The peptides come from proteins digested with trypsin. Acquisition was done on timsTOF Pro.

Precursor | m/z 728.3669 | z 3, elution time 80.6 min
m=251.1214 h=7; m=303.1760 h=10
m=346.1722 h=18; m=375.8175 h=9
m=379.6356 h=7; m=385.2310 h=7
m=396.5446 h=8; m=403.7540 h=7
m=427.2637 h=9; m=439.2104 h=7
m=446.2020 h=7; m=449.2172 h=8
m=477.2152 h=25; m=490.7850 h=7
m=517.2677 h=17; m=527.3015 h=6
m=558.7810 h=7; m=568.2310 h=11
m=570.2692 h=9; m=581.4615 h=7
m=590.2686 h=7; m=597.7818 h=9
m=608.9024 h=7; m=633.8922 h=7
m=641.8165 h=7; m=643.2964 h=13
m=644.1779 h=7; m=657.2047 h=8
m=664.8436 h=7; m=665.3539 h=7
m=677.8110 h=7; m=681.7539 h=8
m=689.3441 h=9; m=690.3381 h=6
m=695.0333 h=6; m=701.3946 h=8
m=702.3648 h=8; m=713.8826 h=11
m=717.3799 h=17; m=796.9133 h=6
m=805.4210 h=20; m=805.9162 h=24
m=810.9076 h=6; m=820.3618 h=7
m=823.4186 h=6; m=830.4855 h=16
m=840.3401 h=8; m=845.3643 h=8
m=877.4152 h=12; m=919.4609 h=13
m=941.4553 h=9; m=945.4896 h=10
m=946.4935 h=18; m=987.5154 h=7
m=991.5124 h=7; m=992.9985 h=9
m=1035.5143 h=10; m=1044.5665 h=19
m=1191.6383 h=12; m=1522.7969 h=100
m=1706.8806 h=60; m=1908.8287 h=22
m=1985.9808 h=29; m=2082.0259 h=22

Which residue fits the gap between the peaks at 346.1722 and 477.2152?
Gap of 131.0430 observed, consistent with residue mass 131.0405 for methionine (M).

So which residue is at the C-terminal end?
Residue: arginine (R).

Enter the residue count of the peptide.
19 residues long.

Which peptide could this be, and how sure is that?
TPFMPSPPHFVDLTVVDQR
Reliability: 0.99

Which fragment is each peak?
303.1760 -> y2, 346.1722 -> b3, 449.2172 -> a4, 477.2152 -> b4, 517.2677 -> y4, 570.2692 -> b10^2+, 643.2964 -> b6-H2O, 664.8436 -> y11^2+, 717.3799 -> y6, 796.9133 -> y14-NH3^2+, 805.4210 -> y14^2+, 805.9162 -> y14^2+ M+1, 830.4855 -> y7, 919.4609 -> y16^2+, 945.4896 -> y8, 992.9985 -> y17^2+, 1044.5665 -> y9, 1191.6383 -> y10, 1522.7969 -> y13, 1706.8806 -> y15, 2082.0259 -> y18